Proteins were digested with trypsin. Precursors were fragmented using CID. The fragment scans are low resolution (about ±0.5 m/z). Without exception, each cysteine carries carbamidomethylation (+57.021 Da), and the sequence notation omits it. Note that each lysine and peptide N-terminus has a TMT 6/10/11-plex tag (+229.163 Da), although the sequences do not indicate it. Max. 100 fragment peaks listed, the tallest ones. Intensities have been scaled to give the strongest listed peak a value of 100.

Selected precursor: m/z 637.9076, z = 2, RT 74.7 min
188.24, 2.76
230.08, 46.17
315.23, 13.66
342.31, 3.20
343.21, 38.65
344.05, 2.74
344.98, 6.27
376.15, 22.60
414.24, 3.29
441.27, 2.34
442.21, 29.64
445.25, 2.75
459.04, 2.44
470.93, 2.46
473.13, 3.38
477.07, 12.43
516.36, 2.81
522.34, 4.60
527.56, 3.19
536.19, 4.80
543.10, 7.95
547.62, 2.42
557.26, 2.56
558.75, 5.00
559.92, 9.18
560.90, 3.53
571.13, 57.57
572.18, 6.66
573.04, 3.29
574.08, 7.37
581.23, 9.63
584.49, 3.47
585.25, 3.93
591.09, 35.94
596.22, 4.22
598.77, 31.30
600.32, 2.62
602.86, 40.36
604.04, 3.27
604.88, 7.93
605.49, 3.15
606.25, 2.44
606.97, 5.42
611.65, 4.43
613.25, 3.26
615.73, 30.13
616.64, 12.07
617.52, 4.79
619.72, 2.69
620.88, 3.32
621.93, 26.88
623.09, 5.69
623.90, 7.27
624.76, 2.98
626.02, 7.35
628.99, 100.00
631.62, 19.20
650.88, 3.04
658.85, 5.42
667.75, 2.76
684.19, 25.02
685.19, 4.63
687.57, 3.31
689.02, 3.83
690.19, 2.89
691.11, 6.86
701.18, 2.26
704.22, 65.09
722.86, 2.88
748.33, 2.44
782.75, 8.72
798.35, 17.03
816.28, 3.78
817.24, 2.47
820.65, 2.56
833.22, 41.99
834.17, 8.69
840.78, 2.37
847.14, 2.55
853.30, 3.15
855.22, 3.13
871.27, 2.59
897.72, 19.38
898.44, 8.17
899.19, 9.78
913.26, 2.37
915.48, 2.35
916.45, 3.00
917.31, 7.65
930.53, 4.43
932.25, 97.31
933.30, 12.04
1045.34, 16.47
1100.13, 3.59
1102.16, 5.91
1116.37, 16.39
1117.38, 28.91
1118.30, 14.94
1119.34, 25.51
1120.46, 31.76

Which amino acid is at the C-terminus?
Lysine (K).

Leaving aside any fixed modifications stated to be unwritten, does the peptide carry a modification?
No, none.

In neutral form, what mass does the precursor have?
M = (m/z − 1.00728) × 2 = 1273.801 Da.

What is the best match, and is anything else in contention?
1. IVELNTK (confident)

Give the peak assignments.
{"a1": 315.23, "b1": 343.21, "y1": 376.15, "a2": 414.24, "b2": 442.21, "y2": 477.07, "a3": 543.10, "b3": 571.13, "b3 M+1": 572.18, "y3-NH3": 574.08, "y3": 591.09, "prec-H2O^2": 628.99, "b4": 684.19, "b4 M+1": 685.19, "y4": 704.22, "b5": 798.35, "y5-NH3": 816.28, "y5-NH3 M+1": 817.24, "y5": 833.22, "y5 M+1": 834.17, "b6": 899.19, "y6": 932.25, "y6 M+1": 933.30}

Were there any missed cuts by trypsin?
None were missed.

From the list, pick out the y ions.
y1, y2, y3, y4, y5 and y6.